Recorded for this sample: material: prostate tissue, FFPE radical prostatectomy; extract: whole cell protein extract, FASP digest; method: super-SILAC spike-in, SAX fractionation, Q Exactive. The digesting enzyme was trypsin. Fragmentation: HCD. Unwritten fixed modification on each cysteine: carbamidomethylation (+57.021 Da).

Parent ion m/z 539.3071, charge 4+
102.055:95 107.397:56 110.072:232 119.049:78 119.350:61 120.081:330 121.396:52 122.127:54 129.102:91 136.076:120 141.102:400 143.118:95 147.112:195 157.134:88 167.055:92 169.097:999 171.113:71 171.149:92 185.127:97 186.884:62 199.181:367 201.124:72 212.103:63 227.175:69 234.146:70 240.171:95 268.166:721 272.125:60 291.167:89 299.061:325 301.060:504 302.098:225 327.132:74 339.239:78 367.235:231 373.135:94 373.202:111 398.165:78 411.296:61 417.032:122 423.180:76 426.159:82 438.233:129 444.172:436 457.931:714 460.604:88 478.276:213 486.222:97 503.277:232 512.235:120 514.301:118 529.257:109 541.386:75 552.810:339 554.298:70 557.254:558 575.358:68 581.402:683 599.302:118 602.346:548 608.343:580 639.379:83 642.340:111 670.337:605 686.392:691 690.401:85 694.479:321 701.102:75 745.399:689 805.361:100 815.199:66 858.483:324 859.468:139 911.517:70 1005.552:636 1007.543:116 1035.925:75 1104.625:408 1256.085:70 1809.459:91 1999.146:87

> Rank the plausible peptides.
LLDGEAALPAVVFLHGLFGSK
Reliability: 99%
Other possibilities: none

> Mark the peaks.
102.055 is immonium E, 110.072 is immonium H, 120.081 is immonium F, 129.102 is y1-H2O, 141.102 is PA-CO internal, 143.118 is AV-CO internal, 147.112 is y1, 157.134 is AL-CO internal, 169.097 is PA internal, 171.113 is AV internal, 185.127 is AL internal, 199.181 is a2, 227.175 is b2, 234.146 is y2, 268.166 is PAV internal, 272.125 is EAA internal, 291.167 is y3, 302.098 is DGE internal, 367.235 is PAVV internal, 373.135 is DGEA internal, 373.202 is y7^2, 438.233 is y4, 457.931 is y13^3, 503.277 is y9^2, 514.301 is PAVVF internal, 552.810 is y10^2, 599.302 is b6, 602.346 is y11^2, 608.343 is y6, 642.340 is a7, 670.337 is b7, 686.392 is y13^2, 745.399 is y7, 858.483 is y8, 1005.552 is y9, 1104.625 is y10